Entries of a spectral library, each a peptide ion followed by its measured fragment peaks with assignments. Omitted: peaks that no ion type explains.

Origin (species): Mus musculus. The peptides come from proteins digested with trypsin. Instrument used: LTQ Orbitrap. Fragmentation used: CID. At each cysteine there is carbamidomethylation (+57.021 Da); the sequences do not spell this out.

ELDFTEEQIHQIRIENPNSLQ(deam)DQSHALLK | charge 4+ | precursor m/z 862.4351
[456.250, 15%] <y8^2> | [577.314, 17%] <y10^2> | [581.376, 18%] <y5> | [588.266, 21%] <b5-H2O> | [668.408, 33%] <y6>
[693.039, 14%] <y18^3> | [726.377, 16%] <y13^2> | [735.725, 33%] <y19^3> | [765.373, 16%] <b19^3> | [773.146, 32%] <y26^4>
[773.396, 54%] <y26^4+i> | [773.647, 48%] <y26^4+2i> | [781.411, 44%] <y20^3> | [796.467, 22%] <y7> | [801.903, 38%] <y27^4>
[802.153, 86%] <y27^4+i> | [802.404, 61%] <y27^4+2i> | [819.106, 25%] <y21^3> | [830.172, 14%] <y28^4> | [830.424, 28%] <y28^4+i>
[904.806, 47%] <y23^3> | [911.493, 73%] <y8> | [947.820, 66%] <y24^3> | [981.503, 100%] <y25^3> | [989.485, 44%] <b16-H2O^2>
[998.490, 14%] <b16^2> | [998.992, 23%] <b16^2+i> | [1025.488, 16%] <b26^3> | [1030.526, 42%] <y26^3> | [1030.860, 91%] <y26^3+i>
[1040.536, 92%] <y9> | [1063.188, 39%] <b27^3> | [1068.868, 82%] <y27^3> | [1095.032, 16%] <b18-H2O^2> | [1100.875, 41%] <b28^3>
[1138.550, 39%] <b19-H2O^2> | [1147.554, 22%] <b19^2> | [1153.620, 15%] <y10> | [1195.091, 14%] <b20-H2O^2> | [1240.651, 15%] <y11>
[1317.628, 15%] <b22-NH3^2>
Chance of being right: 0.99

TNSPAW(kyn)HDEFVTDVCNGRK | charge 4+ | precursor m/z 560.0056
[199.071, 4%] <b2-NH3> | [216.098, 12%] <b2> | [285.119, 4%] <b3-H2O> | [286.103, 2%] <b3-NH3> | [303.130, 5%] <b3>
[367.192, 13%] <y6^2> | [475.229, 6%] <y8^2> | [484.475, 2%] <y16^4> | [484.726, 2%] <y16^4+i> | [506.233, 2%] <y17^4>
[506.484, 2%] <y17^4+i> | [524.763, 6%] <y9^2> | [526.242, 2%] <y13^3> | [586.736, 1%] <b10-NH3^2> | [589.601, 2%] <y14^3>
[598.297, 6%] <y10^2> | [613.280, 3%] <y15^3> | [636.270, 2%] <b11-NH3^2> | [644.782, 1%] <b11^2> | [645.631, 54%] <y16^3>
[662.818, 3%] <y11^2> | [674.642, 100%] <y17^3> | [712.656, 5%] <y18^3> | [720.331, 3%] <y12^2> | [743.814, 3%] <b13-H2O^2>
[744.314, 3%] <b13-H2O^2+i> | [752.819, 3%] <b13^2> | [788.861, 2%] <y13^2> | [883.898, 3%] <y14^2>
Chance of being right: 0.90